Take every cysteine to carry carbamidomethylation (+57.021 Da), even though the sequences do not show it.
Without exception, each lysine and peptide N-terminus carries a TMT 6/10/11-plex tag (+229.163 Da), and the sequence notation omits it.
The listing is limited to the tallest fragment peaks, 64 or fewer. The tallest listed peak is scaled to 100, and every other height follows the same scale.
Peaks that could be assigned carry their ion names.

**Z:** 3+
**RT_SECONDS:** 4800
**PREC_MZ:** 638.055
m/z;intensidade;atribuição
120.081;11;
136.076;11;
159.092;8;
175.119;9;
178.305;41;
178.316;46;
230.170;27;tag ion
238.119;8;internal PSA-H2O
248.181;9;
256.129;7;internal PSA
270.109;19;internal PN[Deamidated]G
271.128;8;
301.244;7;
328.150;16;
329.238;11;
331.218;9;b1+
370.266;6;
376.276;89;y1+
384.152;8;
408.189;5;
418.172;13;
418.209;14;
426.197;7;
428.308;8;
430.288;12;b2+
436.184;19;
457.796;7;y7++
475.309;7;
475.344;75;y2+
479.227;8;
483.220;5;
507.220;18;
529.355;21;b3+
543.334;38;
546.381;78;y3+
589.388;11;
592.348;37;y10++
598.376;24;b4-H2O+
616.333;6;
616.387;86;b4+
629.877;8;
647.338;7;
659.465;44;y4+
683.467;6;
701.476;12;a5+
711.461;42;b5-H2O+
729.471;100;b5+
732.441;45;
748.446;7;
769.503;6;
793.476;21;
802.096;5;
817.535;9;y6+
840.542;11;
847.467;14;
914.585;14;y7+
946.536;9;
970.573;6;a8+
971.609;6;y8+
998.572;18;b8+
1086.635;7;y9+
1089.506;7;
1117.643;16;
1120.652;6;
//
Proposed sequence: TVVSIPN[Deamidated]GPSALAVK
Confidence: 0.98
Also possible: none in contention
Elemental formula: C81[13C]8H152N18[15N]2O25
Calculated monoisotopic mass: 1911.1447 Da
Observed mass: 1911.143 Da
Residues the ladder does not order: S10-A11

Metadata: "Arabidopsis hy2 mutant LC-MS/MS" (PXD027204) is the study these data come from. This sample is of Arabidopsis thaliana origin. Digestion was done with trypsin. Tandem mass spectra were obtained on Orbitrap Fusion Lumos by means of HCD fragmentation.